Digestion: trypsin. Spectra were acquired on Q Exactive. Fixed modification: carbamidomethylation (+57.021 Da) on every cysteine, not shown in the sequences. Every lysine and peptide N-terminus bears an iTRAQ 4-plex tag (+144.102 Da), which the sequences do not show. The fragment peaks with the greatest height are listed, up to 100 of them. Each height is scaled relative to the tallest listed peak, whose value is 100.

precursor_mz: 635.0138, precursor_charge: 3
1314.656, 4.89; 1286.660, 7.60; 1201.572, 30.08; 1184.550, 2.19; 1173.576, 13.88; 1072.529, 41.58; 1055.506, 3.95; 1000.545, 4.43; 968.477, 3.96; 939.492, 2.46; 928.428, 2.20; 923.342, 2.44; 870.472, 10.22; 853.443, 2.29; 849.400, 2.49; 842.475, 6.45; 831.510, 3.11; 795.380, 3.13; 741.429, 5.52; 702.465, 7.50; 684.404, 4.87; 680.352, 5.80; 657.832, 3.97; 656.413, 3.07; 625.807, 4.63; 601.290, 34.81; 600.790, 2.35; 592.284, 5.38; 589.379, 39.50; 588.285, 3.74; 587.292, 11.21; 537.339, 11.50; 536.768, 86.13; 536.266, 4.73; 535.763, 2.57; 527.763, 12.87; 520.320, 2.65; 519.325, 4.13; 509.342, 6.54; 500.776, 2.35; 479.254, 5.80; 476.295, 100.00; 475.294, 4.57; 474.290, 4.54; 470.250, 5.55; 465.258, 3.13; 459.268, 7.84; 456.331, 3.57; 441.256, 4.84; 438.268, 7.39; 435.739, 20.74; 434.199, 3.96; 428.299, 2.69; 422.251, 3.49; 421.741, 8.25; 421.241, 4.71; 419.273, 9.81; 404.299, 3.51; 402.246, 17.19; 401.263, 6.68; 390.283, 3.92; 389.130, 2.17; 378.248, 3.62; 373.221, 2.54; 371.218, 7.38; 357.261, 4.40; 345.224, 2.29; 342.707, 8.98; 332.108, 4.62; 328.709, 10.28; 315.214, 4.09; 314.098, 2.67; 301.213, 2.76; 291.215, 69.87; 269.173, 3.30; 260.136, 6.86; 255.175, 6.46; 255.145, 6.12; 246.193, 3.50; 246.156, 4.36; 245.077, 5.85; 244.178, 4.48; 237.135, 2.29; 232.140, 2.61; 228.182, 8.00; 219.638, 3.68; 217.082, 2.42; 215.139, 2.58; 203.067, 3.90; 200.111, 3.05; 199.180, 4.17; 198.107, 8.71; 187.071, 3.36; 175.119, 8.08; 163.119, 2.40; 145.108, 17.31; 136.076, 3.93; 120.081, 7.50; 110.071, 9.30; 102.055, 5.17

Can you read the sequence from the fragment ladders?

Precursor m/z 635.0138 at 3+ works out to 1902.020 Da neutral mass.

y ions in order from the C-terminus, measured from water plus a proton (19.018):
y1 291.215: +272.197 = K(+144.10)
y2 419.273: +128.058 = Q
y3 476.295: +57.022 = G
y4 589.379: +113.084 = L/I
y5 702.465: +113.086 = L/I
y6 831.510: +129.045 = E
MH+ minus the last y ion: 1071.52 = a gap (residues unknown)

b ladder (N-terminus first), start = proton (1.007):
b1 301.213: +300.206 = R with the terminal +144.10
b2 438.268: +137.055 = H
b3 537.339: +99.071 = V
b4 684.404: +147.065 = F
b5 741.429: +57.025 = G
b6 870.472: +129.043 = E
b8 1072.529: +202.057 = a gap, perhaps D + S
b9 1201.572: +129.043 = E
b10 1314.656: +113.084 = L/I

What the steps support is RHVFGE[202.057]ELLGQK; they leave the rest open. L stands for leucine or isoleucine, which have the same mass.

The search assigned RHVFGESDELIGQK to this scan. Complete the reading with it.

202.057 Da is SD, whose residues add up to 202.059.
The peptide's calculated mass is 1902.020 Da.

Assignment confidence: 99%
Fragment annotation: {"102.055": "Imm-E", "110.071": "Imm-H", "120.081": "Imm-F", "145.108": "cleaved tag", "187.071": "internal GE", "203.067": "internal SD", "217.082": "internal ES", "219.638": "b2^2", "237.135": "internal HV", "245.077": "internal DE", "269.173": "b3^2", "291.215": "y1", "301.213": "b1", "314.098": "internal ESD-H2O", "332.108": "internal ESD", "342.707": "b4^2", "371.218": "b5^2", "389.130": "internal GESD", "401.263": "y2-H2O", "402.246": "y2-NH3", "419.273": "y2", "421.241": "b2-NH3", "435.739": "b6^2", "438.268": "b2", "459.268": "y3-NH3", "465.258": "y7-NH3^2", "470.250": "b7-H2O^2", "476.295": "y3", "479.254": "b7^2", "509.342": "a3", "519.325": "b3-H2O", "527.763": "b8-H2O^2", "536.768": "b8^2", "537.339": "b3", "589.379": "y4", "592.284": "b9-H2O^2", "601.290": "b9^2", "656.413": "a4", "657.832": "b10^2", "684.404": "b4", "702.465": "y5", "741.429": "b5", "831.510": "y6", "842.475": "a6", "853.443": "b6-NH3", "870.472": "b6", "939.492": "b7-H2O", "1055.506": "b8-NH3", "1072.529": "b8", "1173.576": "a9", "1184.550": "b9-NH3", "1201.572": "b9", "1286.660": "a10", "1314.656": "b10"}